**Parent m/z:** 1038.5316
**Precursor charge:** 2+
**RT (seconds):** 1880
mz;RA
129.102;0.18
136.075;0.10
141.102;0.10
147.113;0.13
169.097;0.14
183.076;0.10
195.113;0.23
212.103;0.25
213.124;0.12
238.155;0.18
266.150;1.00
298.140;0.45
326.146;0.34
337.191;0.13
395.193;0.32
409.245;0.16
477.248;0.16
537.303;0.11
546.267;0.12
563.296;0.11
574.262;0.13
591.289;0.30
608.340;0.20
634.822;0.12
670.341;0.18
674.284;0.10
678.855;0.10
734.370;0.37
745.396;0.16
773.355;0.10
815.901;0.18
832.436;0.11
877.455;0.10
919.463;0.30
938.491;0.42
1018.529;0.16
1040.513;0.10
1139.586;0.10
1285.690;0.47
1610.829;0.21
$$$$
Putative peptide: [Acetyl]-SAPPAPNNPGLVSSHAQYVK
Chance of being right: 99%
PTMs: acetylation on the N-terminus | Elemental formula: C92H142N26O29 | Calculated mass: 2075.0436 Da | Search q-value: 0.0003 | Neutral mass: 2075.049 Da | Order not fixed by the main ion series: S1-A2, P6-N8, P9-L11, Y18-V19
Fragment assignments:
  266.150 int APP
  1285.690 y(12)
  298.140 b(3)
  938.491 y(18)++
  326.146 int PNN
  395.193 b(4)
  591.289 int PPAPNN
  919.463 y(8)
  212.103 int PN
  195.113 int PP
  1610.829 y(15)
  608.340 y(5)
  129.102 y(1)-H2O
  477.248 int PPAPN
  745.396 y(6)
  409.245 y(3)
  1018.529 y(9)
  169.097 int AP
  147.113 y(1)
  537.303 y(4)
  832.436 y(7)
  136.075 imm. Y
  1040.513 b(11)-H2O
  773.355 b(8)-H2O
  1139.586 b(12)-H2O
  141.102 int AP-CO
  183.076 b(2)-H2O

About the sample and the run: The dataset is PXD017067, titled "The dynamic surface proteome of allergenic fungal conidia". Sample details: organism: Alternaria alternata; material: resting conidia. The proteins underwent trypsin digestion. The instrument used was Q Exactive.